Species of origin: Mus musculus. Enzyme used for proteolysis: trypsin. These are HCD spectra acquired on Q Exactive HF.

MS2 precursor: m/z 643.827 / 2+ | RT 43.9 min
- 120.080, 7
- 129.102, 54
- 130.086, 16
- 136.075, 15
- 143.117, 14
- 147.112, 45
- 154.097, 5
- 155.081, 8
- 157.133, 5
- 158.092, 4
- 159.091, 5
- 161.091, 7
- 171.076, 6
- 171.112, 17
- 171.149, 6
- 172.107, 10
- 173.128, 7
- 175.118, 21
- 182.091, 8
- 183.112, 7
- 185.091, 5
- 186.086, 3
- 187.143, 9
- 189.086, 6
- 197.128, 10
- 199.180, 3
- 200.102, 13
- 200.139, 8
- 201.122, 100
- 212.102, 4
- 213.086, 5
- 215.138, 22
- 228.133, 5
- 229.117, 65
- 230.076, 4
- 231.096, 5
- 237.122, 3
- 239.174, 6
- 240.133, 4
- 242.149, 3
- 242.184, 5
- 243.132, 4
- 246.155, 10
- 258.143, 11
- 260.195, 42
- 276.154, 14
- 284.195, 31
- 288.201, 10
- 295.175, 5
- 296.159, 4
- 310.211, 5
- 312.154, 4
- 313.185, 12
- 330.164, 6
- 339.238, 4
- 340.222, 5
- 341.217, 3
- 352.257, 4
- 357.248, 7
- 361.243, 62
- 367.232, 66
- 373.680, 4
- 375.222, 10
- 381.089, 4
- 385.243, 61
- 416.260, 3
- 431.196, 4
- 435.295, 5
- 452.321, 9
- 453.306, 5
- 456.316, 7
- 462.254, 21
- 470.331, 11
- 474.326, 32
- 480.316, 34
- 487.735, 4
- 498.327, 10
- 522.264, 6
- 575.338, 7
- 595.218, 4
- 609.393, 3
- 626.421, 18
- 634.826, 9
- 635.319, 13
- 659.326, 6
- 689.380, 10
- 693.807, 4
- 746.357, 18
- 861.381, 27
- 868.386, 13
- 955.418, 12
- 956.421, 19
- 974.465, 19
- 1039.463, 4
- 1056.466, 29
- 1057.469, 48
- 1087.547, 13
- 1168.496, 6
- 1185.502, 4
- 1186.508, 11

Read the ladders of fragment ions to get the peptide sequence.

A precursor at m/z 643.827 with charge 2+ means a neutral mass of 1285.639 Da.

y series, read from the C-terminus, starting from water plus a proton (19.018):
y1 175.118: +156.100 = R
y2 246.155: +71.037 = A
y4 522.264: +276.109 = a gap consistent with E + F
y5 659.326: +137.062 = H
y6 746.357: +87.031 = S
y7 861.381: +115.024 = D
y8 974.465: +113.084 = L/I
y9 1087.547: +113.082 = L/I
From the final y ion to the full peptide (MH+): 199.10 = a gap consistent with A + Q

In the b series, reading runs from the N-terminus and begins at a proton (1.007):
b2 200.102: +199.095 = a gap consistent with A + Q
b3 313.185: +113.083 = L/I

Sequence with mass gaps: <gap 199.095>LLDSH<gap 276.109>AR. Mass does not tell L from I, so L stands for either.

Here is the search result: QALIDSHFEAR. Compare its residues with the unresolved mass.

QA accounts for the 199.095 gap (calc. 199.096).
FE accounts for the 276.109 gap (calc. 276.111).
The whole peptide comes to 1285.641 Da, against 1285.639 measured.

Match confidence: 0.99
Fragment assignments: 861.381 -> y(7)+, 175.118 -> y(1)+, 974.465 -> y(8)+, 746.357 -> y(6)+, 200.102 -> b(2)+, 1087.547 -> y(9)+, 313.185 -> b(3)+, 246.155 -> y(2)+, 172.107 -> a(2)+, 634.826 -> parent-H2O++, 182.091 -> b(2)-H2O+, 120.080 -> immonium F, 522.264 -> y(4)+, 330.164 -> y(5)++, 659.326 -> y(5)+, 295.175 -> b(3)-H2O+, 296.159 -> b(3)-NH3+, 487.735 -> y(8)++, 431.196 -> y(7)++, 373.680 -> y(6)++, 158.092 -> y(1)-NH3+